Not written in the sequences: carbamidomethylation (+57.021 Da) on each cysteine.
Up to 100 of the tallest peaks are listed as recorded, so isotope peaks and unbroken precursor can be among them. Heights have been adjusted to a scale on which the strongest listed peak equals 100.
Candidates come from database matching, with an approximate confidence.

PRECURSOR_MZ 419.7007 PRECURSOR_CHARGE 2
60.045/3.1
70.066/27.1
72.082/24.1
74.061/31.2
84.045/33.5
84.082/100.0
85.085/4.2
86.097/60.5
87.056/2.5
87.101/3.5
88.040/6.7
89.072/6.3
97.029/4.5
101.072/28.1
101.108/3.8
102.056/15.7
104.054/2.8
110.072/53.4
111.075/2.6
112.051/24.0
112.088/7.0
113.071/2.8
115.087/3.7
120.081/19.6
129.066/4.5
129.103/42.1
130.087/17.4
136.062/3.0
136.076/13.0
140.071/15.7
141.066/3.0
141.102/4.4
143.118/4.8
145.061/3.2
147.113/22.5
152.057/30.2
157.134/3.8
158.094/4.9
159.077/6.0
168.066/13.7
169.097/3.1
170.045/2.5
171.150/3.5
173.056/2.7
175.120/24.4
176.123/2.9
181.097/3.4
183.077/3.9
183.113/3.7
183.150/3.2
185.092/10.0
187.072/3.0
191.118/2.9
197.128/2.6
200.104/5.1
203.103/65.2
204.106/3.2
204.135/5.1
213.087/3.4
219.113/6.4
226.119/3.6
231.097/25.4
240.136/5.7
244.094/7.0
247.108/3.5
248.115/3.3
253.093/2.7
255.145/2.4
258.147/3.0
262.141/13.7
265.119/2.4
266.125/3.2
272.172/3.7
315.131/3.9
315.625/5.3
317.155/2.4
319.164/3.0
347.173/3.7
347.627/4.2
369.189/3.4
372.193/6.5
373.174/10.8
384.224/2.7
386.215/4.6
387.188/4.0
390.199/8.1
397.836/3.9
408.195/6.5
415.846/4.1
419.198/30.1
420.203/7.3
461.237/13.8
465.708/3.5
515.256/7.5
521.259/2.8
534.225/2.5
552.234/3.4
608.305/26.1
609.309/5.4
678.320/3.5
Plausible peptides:
1. TEFAQDK (confidence 99%)
Calculated mass: 837.3868 Da
Intensity explained: 47%
Backbone bonds with an ion: 5 of 6
Protein's organism: Homo sapiens
Measured neutral mass: 837.387 Da
Peak annotations: y1+ = 147.113 | y2+ = 262.141 | y3+ = 390.199 | y4+ = 461.237 | y5+ = 608.305 | b2+ = 231.097 | y1-H2O+ = 129.103 | y1-NH3+ = 130.087 | y3-H2O+ = 372.193 | y3-NH3+ = 373.174 | b2-H2O+ = 213.087 | a1+ = 74.061 | a2+ = 203.103 | AQD internal = 315.131 | FAQ internal = 347.173 | immonium E-H2O = 84.045 | immonium K-NH3 = 84.082 | immonium D = 88.040 | immonium Q = 101.072 | immonium K = 101.108 | immonium E = 102.056 | immonium F = 120.081 | immonium K-NH3 isotope = 85.085 | a2+ isotope = 204.106 | y5+ isotope = 609.309

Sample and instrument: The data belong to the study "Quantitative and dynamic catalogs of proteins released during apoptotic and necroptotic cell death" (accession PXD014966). Species: Homo sapiens. Conditions of this sample: treatment: vehicle (DMSO); time: 7 h; method: label-free. The protein sample was treated with trypsin for digestion. These are HCD spectra.